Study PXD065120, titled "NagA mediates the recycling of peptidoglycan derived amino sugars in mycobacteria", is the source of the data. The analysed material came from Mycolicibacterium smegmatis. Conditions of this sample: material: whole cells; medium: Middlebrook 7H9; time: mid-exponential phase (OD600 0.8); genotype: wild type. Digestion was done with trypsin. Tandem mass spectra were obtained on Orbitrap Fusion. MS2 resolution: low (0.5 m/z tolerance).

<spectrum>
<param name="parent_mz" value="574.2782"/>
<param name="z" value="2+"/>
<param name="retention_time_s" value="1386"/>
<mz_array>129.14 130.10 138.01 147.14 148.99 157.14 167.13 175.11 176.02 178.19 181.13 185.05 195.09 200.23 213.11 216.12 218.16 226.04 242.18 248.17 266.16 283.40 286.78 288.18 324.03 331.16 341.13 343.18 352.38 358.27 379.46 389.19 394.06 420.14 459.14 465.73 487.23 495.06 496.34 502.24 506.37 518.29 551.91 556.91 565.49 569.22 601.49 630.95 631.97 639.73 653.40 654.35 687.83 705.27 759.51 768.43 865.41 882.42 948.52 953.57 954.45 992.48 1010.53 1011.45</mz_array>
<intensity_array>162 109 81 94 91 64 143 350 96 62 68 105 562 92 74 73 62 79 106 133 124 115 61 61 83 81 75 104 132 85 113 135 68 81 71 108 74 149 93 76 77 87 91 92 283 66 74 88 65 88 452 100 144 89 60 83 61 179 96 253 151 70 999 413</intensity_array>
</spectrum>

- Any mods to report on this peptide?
  No, nothing to report.

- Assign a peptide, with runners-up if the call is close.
  HGANDTYTLR, confident

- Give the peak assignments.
  175.11	y1
288.18	y2
389.19	y3
653.40	y5
768.43	y6
882.42	y7
953.57	y8
1010.53	y9
195.09	b2
266.16	b3
495.06	b5
759.51	b7
487.23	b9^2
157.14	y1-18
865.41	y7-17
992.48	y9-18
167.13	a2
248.17	b3-18 or b5^2
565.49	precursor-18^2
654.35	y5 13C
954.45	y8 13C
1011.45	y9 13C

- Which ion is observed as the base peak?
  m/z 1010.53 is labelled y9, which refers to the last 9 residues (GANDTYTLR), charge 1+.

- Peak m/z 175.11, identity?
  m/z 175.11: y1, the last residue (R), charge 1+.